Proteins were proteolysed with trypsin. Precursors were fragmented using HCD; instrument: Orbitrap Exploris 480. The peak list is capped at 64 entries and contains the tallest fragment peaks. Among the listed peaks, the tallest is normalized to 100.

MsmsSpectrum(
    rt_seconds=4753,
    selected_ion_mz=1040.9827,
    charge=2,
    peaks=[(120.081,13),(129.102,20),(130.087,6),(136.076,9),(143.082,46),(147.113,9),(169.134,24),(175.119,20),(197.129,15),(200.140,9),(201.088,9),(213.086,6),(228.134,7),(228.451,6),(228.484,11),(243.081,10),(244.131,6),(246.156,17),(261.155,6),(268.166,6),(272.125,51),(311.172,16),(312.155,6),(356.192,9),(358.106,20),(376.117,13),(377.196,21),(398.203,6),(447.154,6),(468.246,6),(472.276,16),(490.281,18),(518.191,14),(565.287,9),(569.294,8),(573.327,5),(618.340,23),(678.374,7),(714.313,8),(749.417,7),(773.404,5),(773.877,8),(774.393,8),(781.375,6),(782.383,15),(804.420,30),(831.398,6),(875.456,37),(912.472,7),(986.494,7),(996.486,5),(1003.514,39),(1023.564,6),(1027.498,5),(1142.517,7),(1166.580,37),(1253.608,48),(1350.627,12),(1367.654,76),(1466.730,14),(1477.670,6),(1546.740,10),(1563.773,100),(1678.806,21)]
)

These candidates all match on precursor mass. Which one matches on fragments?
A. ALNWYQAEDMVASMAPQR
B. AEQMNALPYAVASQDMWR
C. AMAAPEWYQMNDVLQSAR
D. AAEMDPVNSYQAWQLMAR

The answer is D, AAEMDPVNSYQAWQLMAR.

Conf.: very high
Fragment annotation: 136.076 immonium Y | 143.082 b2 | 169.134 internal-PV-CO | 175.119 y1 | 197.129 internal-PV | 201.088 internal-AE | 213.086 internal-DP | 244.131 a3 | 246.156 y2 | 272.125 b3 | 311.172 internal-PVN | 312.155 internal-DPV | 358.106 internal-EMD-H2O | 376.117 internal-EMD | 377.196 y3 | 398.203 internal-PVNS | 447.154 internal-AEMD | 490.281 y4 | 518.191 b5 | 618.340 y5 | 714.313 b7 | 773.877 y13-NH3^2+ | 782.383 y13^2+ | 804.420 y6 | 831.398 y14-NH3^2+ | 875.456 y7 | 986.494 y8-NH3 | 1003.514 y8 | 1166.580 y9 | 1253.608 y10 | 1350.627 y11-NH3 | 1367.654 y11 | 1466.730 y12 | 1546.740 y13-NH3 | 1563.773 y13 | 1678.806 y14